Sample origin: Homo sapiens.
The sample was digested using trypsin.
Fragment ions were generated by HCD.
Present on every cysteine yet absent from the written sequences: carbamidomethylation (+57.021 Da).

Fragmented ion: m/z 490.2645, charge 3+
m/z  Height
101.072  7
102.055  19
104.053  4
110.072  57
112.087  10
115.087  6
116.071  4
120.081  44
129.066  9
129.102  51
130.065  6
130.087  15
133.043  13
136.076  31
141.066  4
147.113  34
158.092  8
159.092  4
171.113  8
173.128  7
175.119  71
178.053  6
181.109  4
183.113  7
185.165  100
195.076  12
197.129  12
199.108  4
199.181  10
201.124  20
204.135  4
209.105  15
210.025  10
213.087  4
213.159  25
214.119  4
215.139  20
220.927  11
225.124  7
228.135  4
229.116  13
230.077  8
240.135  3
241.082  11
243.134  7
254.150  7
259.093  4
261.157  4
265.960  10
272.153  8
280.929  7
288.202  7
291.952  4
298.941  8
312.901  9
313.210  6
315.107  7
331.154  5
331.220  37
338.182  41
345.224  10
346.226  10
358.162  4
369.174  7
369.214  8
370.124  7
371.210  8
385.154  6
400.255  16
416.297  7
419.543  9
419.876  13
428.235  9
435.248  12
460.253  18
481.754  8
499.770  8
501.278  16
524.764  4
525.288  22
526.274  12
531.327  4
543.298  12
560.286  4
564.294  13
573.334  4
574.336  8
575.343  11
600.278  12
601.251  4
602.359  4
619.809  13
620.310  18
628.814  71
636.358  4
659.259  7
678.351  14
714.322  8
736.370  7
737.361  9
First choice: LVEEEVNIPN[+0.9840]RR, 99%
Chemical formula: C62H105N19O22
Theoretical neutral mass: 1467.7682 Da
Bond coverage: 8 of 11
Protein match: Methionine adenosyltransferase 2 subunit beta (MAT2B, Q9NZL9)
Taxon: Homo sapiens
Observed mass: 1467.772 Da
Residues whose order the peaks leave open: V6-I8, P9-N10
Peak assignments: 185.165: a2, 175.119: y1, 628.814: y10^2, 331.220: y2, 213.159: b2, 525.288: y4-H2O, 102.055: immonium E, 620.310: y10-H2O^2 M+1, 678.351: y11^2, 564.294: y9^2, 619.809: y10-H2O^2, 419.876: y10^3 M+1, 526.274: y4-NH3, 543.298: y4, 435.248: y7^2, 112.087: immonium R-NH3, 419.543: y10^3, 428.235: y3-H2O, 499.770: y8^2, 272.153: y4^2, 158.092: y1-NH3, 313.210: y2-H2O, 358.162: internal-VEE